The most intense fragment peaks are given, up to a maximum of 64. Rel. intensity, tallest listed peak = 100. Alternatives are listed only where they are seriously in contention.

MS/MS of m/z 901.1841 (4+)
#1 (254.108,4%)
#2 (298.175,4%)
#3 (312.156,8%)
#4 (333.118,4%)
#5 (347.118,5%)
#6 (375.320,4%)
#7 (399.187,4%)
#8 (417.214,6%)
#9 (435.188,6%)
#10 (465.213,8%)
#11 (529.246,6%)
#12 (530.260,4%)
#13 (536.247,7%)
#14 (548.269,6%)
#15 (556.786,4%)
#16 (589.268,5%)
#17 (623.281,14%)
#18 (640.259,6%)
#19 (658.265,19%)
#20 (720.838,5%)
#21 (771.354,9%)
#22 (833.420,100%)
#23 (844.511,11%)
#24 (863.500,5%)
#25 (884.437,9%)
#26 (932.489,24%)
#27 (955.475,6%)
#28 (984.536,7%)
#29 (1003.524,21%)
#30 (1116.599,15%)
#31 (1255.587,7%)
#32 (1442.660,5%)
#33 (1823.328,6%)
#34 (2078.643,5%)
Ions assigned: 465.213 -> y4 | 536.247 -> y5 +A | 623.281 -> y6 +S | 833.420 -> y8 +PL | 417.214 -> y8^2 | 932.489 -> y9 +V | 1003.524 -> y10 +A | 1116.599 -> y11 +L | 1255.587 -> b11 | 435.188 -> b4-18 | 548.269 -> b5-18 | 298.175 -> internal-PLS | 312.156 -> internal-PDV | 347.118 -> internal-SSGD | 399.187 -> internal-PDVS | 529.246 -> internal-PLSAC[Carbamidomethyl]
Suggested sequence: YSTTITDLM[Oxidation]NVNAM[Oxidation]GAPDVSSGDILAVPLSAC[Carbamidomethyl]ASK, 60% or none of these, 40%
Precursor neutral mass: 3600.707 Da

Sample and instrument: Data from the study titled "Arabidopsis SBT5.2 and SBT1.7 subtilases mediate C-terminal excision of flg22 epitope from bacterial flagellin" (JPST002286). The enzyme used for digestion was trypsin. Peptides were fragmented with HCD and the spectra were recorded on Q Exactive.